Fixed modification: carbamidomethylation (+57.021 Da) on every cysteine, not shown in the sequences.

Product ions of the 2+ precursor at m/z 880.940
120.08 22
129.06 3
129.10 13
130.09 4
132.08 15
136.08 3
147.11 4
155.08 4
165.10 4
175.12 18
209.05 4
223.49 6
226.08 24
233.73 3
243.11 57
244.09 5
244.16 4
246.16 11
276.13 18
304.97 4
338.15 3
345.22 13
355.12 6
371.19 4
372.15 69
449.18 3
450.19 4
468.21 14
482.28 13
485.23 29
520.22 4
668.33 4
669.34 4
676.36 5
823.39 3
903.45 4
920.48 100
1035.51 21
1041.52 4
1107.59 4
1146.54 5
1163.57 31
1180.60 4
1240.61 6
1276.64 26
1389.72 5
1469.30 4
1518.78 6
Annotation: 120.08 immonium F, 175.12 y1+, 226.08 b2-NH3+, 243.11 b2+, 244.09 QD internal, 246.16 y2+, 345.22 y3+, 355.12 b3-NH3+, 371.19 QEL internal, 372.15 b3+, 468.21 b4-NH3+, 482.28 y4+, 485.23 b4+, 676.36 y6+, 823.39 b7-H2O+, 903.45 y8-NH3+, 920.48 y8+, 1035.51 y9+, 1146.54 y10-NH3+, 1163.57 y10+, 1276.64 y11+, 1389.72 y12+, 1518.78 y13+
Match: NQELIQDPFGHHVAR
P(correct): 0.99
Close rivals: n/a
PTMs: none
Monoisotopic mass: 1759.8754 Da
From protein: Nucleolar protein 9 (Nop9, Q8BMC4)
Protein positions: 588-602
Precursor neutral mass: 1759.865 Da
Order taken from the database: N1-Q2, P8-F9, G10-H11

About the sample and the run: Taxon: Mus musculus. Recorded for this sample: material: male germ cells; fraction: fraction 2. Proteins were proteolysed with trypsin. The spectra come from Q Exactive HF, and fragmentation was by HCD.